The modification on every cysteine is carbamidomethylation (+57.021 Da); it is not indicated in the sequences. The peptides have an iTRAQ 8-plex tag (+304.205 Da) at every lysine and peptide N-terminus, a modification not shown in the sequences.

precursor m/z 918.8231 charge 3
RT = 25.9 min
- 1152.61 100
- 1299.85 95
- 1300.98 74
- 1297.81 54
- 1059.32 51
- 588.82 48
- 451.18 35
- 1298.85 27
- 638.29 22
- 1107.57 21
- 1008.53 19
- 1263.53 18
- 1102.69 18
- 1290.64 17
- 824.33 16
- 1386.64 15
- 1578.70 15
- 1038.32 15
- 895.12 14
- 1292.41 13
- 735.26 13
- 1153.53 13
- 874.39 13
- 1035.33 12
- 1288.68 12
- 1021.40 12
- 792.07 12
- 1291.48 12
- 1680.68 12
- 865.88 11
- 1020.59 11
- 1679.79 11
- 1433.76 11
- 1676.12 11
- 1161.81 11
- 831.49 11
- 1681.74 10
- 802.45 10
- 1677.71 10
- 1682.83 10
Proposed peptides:
#1 FADTVGIVVEQDRPGGENDK | 90%
Elemental formula: C105[13C]14H192N32[15N]2O40
Theoretical neutral mass: 2753.4445 Da
Cleavages seen: 7 of 19
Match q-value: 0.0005
Species: Saccharomyces cerevisiae
Precursor neutral mass: 2753.447 Da
Assignments: {"451.18": "y1", "588.82": "y8^2", "638.29": "b3", "824.33": "y12^2", "874.39": "y13^2", "1008.53": "b7", "1020.59": "y7", "1038.32": "b17^2", "1059.32": "y17^2", "1107.57": "b8", "1152.61": "b19^2", "1578.70": "b12"}

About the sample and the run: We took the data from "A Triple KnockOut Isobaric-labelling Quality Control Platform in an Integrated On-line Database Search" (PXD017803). The sample originates from Saccharomyces cerevisiae. The proteins were cleaved with trypsin. Fragmentation mode: CID. Low-resolution MS/MS; allow 0.5 m/z on fragment masses.